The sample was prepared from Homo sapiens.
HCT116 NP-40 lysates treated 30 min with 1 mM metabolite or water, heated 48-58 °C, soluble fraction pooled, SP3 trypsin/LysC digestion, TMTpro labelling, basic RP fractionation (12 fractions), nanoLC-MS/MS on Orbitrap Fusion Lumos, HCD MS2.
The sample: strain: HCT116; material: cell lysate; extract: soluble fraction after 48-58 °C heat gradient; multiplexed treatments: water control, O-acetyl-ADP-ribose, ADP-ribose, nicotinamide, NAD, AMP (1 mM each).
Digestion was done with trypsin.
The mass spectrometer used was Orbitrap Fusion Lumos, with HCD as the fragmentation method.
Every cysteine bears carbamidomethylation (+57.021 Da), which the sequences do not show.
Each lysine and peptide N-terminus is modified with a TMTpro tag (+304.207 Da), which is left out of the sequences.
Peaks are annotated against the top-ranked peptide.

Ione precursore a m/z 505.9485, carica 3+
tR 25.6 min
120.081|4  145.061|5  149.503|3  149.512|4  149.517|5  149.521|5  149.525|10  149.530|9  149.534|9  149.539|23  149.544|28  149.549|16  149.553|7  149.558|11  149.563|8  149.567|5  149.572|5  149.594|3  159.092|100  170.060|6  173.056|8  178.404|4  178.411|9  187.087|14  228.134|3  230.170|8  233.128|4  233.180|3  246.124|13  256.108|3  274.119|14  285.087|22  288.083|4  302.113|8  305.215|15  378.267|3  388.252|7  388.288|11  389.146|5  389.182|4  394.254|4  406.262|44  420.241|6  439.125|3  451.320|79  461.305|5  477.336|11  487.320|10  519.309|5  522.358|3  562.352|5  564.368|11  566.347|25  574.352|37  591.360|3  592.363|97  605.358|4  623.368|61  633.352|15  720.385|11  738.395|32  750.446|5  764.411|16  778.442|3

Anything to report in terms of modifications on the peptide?
Modifications to report: none.

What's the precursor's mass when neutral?
Taking the proton mass 1.00728 off the m/z and then multiplying by 3 gives 1514.824 Da.

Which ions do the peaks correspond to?
451.320 is y1 | 566.347 is y2 | 623.368 is y3 | 738.395 is y4 | 406.262 is b1 | 592.363 is b3 | 778.442 is b4 | 605.358 is y3-H2O | 720.385 is y4-H2O | 487.320 is b2-H2O | 574.352 is b3-H2O | 378.267 is a1 | 477.336 is a2 | 564.368 is a3 | 750.446 is a4 | 145.061 is int DG-CO | 173.056 is int DG | 246.124 is int SW-CO | 256.108 is int SW-H2O | 274.119 is int SW | 288.083 is int DGD | 302.113 is int WD | 389.146 is int SWD | 159.092 is imm(W) | 305.215 is whole tag

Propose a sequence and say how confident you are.
TVSWDGDK
Chance of being right: 99%

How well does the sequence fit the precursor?
Calc. m/z 505.9481, error +0.7 ppm.

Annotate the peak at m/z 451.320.
That's y1 at m/z 451.320, in other words the last residue (K), charge 1+.

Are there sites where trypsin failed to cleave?
It has none.

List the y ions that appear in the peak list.
y1, y2, y3 and y4.